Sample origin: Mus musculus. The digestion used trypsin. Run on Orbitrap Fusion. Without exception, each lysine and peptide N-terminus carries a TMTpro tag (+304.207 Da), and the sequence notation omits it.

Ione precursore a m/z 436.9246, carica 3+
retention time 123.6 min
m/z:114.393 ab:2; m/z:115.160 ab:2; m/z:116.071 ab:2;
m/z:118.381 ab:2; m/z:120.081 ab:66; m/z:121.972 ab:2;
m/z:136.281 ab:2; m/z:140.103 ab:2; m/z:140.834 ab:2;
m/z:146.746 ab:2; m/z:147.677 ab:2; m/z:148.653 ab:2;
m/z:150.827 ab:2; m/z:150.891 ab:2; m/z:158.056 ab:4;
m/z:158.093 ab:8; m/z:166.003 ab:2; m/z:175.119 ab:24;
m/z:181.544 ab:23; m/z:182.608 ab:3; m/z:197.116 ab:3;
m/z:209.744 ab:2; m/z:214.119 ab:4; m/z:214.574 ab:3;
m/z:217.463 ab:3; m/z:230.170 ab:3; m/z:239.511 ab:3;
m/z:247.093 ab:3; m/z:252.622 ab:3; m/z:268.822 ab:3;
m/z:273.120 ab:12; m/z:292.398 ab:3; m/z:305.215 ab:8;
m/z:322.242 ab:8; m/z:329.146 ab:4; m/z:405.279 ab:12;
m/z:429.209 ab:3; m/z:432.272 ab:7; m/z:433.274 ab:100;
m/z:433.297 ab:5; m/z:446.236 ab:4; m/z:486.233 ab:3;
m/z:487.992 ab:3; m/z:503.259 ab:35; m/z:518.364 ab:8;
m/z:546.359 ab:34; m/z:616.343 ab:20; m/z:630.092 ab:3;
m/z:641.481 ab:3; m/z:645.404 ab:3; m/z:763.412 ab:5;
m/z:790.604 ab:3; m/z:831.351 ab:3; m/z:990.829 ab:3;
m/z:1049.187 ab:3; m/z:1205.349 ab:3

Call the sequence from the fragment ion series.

The precursor sits at m/z 436.9246 with charge 3+, so the neutral mass is 1307.752 Da.

y series, reading in from the C-terminus, initial value water plus a proton (19.018):
y1 175.119: +156.101 = R
y? 446.236: +271.117 = a gap, perhaps D + R
y? 503.259: +57.023 = G
y? 616.343: +113.084 = L/I
y? 763.412: +147.069 = F
Subtracting the last y ion from MH+: 545.35 = a gap, perhaps L/I + Q, after taking off the terminal +304.21

b ladder from the N-terminus, baseline proton = 1.007:
b1 433.274: +432.267 = Q with the terminal +304.21
b2 546.359: +113.085 = L/I

These singly charged ions give only part of the sequence: QLFLG[gap 271.117]R. Read L as L or I.

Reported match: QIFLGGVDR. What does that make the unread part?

271.117 = GVD (calculated 271.117)
Total: 1307.752 Da calculated, 1307.752 Da from the precursor.

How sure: 99%
Interpreted peaks: 120.081: Imm-F, 158.093: y_1-NH3, 175.119: y_1, 214.119: internal-GGV, 273.120: y_2-NH3, 305.215: cleaved tag, 329.146: internal-GGVD, 405.279: a_1, 429.209: y_4-NH3, 433.274: b_1, 446.236: y_4, 486.233: y_5-NH3, 503.259: y_5, 518.364: a_2, 546.359: b_2, 616.343: y_6, 763.412: y_7